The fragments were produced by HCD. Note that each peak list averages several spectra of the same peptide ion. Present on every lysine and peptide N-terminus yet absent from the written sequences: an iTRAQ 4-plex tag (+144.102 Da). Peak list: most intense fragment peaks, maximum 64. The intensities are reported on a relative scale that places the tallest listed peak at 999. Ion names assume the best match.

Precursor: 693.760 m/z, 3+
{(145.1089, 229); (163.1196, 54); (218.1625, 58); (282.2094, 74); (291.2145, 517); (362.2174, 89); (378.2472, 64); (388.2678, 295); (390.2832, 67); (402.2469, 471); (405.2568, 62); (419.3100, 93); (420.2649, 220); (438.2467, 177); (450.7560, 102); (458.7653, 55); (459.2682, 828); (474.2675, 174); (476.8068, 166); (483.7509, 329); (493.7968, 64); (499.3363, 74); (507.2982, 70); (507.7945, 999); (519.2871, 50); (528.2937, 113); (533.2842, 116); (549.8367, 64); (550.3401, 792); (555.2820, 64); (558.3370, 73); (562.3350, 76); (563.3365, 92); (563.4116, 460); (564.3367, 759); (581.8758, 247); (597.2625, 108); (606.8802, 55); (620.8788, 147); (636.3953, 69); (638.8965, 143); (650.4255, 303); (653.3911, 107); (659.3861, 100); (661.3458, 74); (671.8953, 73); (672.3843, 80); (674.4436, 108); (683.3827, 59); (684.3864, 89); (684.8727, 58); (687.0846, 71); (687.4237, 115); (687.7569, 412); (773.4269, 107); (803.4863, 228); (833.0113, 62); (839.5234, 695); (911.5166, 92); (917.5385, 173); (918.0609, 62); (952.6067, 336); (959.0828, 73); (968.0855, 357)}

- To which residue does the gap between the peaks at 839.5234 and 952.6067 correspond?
  The distance between the peaks is 113.0833, which fits the residue mass of leucine or isoleucine (L/I), 113.0841.

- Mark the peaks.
    145.1089 whole tag
  218.1625 a1
  282.2094 y2++
  291.2145 y1
  388.2678 a3
  402.2469 b5++
  420.2649 y4++
  450.7560 b6-NH3++
  459.2682 b6++
  476.8068 y5++
  507.7945 b7++
  558.3370 internal GIKD
  563.4116 y2
  564.3367 b8++
  581.8758 y7++
  620.8788 b9++
  638.8965 y8++
  674.4436 y3-H2O
  687.7569 p-H2O+++
  803.4863 b5
  839.5234 y4
  952.6067 y5

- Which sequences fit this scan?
  TGIKDNPLIFEKK (confidence 99%)

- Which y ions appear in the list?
  y1, y2, y4, y5, y7 and y8.

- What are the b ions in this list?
  b5, b6, b7, b8 and b9.

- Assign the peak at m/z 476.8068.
  The ion observed at m/z 476.8068 is y5++. It represents the last 5 residues (IFEKK), charge 2+.